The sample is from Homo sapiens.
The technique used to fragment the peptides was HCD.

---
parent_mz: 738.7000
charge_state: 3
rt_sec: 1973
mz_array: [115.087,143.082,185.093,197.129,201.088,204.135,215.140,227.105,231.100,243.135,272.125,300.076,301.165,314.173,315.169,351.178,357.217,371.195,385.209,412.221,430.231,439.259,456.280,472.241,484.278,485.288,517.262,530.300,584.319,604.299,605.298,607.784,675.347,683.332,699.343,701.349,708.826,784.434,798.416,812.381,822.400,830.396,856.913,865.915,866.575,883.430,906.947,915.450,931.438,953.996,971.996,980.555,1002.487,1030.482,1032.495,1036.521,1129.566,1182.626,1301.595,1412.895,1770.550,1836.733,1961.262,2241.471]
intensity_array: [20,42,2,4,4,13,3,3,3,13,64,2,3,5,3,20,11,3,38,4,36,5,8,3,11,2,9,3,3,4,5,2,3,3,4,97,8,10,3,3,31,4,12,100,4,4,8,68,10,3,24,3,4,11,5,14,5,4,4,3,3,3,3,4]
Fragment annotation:
y17(2+)	865.915
y7	701.349
y18(2+)	915.450
b3	272.125
b2	143.082
b4	385.209
y4	430.231
y16(2+)	822.400
y19(2+)	971.996
y7(2+)	351.178
a2	115.087
y20(2+)	1036.521
EL internal	243.135
y2	204.135
y17-H2O(2+)	856.913
a4	357.217
b5	484.278
b8	784.434
y9	931.438
y5	517.262
a5	456.280
AEL internal	314.173
y10	1032.495
PV internal	197.129
y8	830.396
y4-H2O	412.221
b12	1182.626
AE internal	201.088
y6	604.299
EL-CO internal	215.140
b10	980.555
y8-H2O	812.381
EP internal	227.105
y7-H2O	683.332
SGR internal	301.165
TE internal	231.100
y3-H2O	315.169
PS internal	185.093
Leading candidate: AAELVSGRPVSDTTEPSSPEGK - 90%
Formula: C92H152N26O37 | Precursor error: -1.4 ppm | Bonds covered: 15 of 21 | Neutral mass: 2213.078 Da | Order not shown by the fragments: G7-R8, P9-V10, S11-D12, P19-E20, G21-K22